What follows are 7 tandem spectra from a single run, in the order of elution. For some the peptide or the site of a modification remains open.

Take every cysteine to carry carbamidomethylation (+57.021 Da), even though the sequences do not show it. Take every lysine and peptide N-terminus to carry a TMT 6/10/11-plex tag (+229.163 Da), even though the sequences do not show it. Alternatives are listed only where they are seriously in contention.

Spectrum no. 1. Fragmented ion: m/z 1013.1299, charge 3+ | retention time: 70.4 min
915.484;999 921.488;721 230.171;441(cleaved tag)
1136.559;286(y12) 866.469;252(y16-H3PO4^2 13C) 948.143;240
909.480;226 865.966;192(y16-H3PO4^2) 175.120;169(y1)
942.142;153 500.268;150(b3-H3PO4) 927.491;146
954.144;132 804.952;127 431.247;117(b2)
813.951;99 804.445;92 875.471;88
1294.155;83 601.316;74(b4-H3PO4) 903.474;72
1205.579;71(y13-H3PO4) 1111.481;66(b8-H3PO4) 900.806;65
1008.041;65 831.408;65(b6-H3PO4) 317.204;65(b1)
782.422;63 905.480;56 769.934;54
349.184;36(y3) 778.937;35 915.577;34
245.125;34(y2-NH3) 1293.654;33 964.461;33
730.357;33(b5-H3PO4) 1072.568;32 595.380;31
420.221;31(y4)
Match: SNS(ph)TETLS(ph)PAKS(ph)PSSSTGSIASSR [0.85]; or SNSTET(ph)LS(ph)PAKS(ph)PSSSTGSIASSR [0.05]
Same sequence; the site is what is uncertain.

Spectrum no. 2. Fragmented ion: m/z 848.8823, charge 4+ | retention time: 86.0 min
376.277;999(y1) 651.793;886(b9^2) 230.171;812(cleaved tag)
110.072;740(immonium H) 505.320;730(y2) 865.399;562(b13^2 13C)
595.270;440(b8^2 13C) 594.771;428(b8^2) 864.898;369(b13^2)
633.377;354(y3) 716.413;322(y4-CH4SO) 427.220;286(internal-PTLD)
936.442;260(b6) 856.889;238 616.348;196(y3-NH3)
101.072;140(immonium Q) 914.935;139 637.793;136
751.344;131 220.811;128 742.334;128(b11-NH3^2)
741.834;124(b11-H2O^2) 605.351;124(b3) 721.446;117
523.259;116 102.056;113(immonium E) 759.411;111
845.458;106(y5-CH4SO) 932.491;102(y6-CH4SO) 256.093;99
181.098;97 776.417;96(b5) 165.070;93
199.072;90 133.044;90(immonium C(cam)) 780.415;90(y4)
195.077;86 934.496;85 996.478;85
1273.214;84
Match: FVENGCHDNPTLDVAS(ph)DSQSEM(ox)QEK at M+1 [0.30]; or FVENGCHDNPTLDVASDSQS(ph)EM(ox)QEK at M+1 [0.25]; or FVENGCHDNPTLDVASDS(ph)QSEM(ox)QEK at M+1 [0.25]; or FVENGCHDNPT(ph)LDVASDSQSEM(ox)QEK at M+1 [0.05]
Same sequence; the site is what is uncertain.

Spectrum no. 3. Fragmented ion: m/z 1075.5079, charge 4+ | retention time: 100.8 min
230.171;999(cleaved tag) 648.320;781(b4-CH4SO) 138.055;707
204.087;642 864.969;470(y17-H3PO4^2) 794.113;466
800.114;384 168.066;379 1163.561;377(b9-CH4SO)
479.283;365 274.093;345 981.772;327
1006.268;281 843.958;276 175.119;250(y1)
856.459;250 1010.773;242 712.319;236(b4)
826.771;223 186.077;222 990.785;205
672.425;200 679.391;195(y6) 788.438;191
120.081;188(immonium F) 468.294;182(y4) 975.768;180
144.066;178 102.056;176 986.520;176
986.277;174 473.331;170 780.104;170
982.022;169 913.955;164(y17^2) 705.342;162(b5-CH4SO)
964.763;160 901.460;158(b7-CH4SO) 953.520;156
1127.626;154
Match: GM(ox)YDGPVFDLTTT(ph)PKGGT(ph)PAGSTRGS(ph)PTRPNPPVR [0.15]; or GM(ox)YDGPVFDLTTT(ph)PKGGT(ph)PAGS(ph)TRGSPTRPNPPVR [0.05]; or GM(ox)YDGPVFDLTTT(ph)PKGGT(ph)PAGSTRGSPT(ph)RPNPPVR [0.05]
Same sequence; the site is what is uncertain.

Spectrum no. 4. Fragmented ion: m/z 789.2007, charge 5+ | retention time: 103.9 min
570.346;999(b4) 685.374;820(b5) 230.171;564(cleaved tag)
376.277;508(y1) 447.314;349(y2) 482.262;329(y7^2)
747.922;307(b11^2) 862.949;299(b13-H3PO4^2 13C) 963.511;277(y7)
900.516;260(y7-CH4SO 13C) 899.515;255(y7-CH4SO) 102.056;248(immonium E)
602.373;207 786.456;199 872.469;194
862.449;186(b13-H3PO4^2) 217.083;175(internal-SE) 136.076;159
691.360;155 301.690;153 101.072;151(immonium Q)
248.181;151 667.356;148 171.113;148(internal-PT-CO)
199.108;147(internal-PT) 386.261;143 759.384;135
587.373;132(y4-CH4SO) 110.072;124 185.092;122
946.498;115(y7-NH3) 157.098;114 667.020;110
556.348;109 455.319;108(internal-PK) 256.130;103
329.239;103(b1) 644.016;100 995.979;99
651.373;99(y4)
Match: VSGPDPKPGSNCS(ph)PAQSALSEVSSVPTNGM(ox)AK at M+2 [0.75]

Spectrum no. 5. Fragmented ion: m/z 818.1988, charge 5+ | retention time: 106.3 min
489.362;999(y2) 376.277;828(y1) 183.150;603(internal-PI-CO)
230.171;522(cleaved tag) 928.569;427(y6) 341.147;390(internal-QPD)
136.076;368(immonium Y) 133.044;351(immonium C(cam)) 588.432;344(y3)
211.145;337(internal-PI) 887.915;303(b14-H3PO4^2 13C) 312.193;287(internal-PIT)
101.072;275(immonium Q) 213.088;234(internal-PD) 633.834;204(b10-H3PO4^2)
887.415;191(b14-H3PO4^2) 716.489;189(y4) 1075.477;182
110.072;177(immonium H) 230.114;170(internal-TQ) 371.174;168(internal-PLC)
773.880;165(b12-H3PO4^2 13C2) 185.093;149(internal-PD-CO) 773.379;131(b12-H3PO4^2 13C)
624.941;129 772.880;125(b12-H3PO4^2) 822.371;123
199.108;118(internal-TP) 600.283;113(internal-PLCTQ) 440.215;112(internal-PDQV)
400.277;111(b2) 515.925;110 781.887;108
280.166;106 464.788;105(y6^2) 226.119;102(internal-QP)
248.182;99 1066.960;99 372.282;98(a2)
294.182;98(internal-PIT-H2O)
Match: GIHNFRAS(ph)GDYDNDCTNPITPLCTQPDQVIK at M+2 [0.55]; or GIHNFRAS(ph)GDYDNDCTN(deam)PITPLCTQPDQVIK at M+1 [0.30]
A deamidated peptide is hard to tell from a heavier isotope of the unmodified one.

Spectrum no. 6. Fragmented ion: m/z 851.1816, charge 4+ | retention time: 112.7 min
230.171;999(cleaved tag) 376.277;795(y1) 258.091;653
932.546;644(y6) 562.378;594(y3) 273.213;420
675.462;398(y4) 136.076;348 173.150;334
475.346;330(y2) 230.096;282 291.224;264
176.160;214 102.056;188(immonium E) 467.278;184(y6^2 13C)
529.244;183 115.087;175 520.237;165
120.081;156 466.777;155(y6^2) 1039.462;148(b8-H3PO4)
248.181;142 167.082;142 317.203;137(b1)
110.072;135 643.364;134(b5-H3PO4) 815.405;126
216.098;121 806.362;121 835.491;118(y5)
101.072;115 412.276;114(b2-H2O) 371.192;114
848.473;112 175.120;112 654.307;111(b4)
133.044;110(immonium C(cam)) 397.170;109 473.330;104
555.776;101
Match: SLS(ph)GST(ph)NTVSSEGVTKDSIPCLSVK at M+1 [0.20]; or SLS(ph)GSTNT(ph)VSSEGVTKDSIPCLSVK at M+1 [0.15]; or SLS(ph)GSTNTVS(ph)SEGVTKDSIPCLSVK at M+1 [0.10]; or SLS(ph)GSTNTVSS(ph)EGVTKDSIPCLSVK at M+1 [0.10]
Same sequence; the site is what is uncertain.

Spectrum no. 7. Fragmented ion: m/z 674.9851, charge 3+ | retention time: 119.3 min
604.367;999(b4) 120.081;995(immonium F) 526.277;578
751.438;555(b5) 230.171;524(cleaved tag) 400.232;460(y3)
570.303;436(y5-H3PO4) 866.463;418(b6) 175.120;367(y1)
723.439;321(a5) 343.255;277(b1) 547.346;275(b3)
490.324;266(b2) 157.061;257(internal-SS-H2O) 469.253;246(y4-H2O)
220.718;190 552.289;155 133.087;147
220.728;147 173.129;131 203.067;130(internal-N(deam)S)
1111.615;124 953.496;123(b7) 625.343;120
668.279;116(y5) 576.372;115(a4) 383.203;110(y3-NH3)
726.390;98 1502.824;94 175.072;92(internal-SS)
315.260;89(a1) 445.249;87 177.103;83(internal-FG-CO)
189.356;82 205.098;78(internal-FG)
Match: LFGGFN(deam)SSDTVT(ph)SPQR [0.85]; or LFGGFNSSDTVTS(ph)PQR at M+1 [0.05]

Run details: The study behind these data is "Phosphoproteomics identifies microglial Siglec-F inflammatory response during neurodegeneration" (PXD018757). The sample under study is from Mus musculus. Sample details: method: TMT labelled, phosphopeptide enrichment, LC-MS/MS. The proteins had been digested by trypsin. The peptide ions were fragmented by HCD.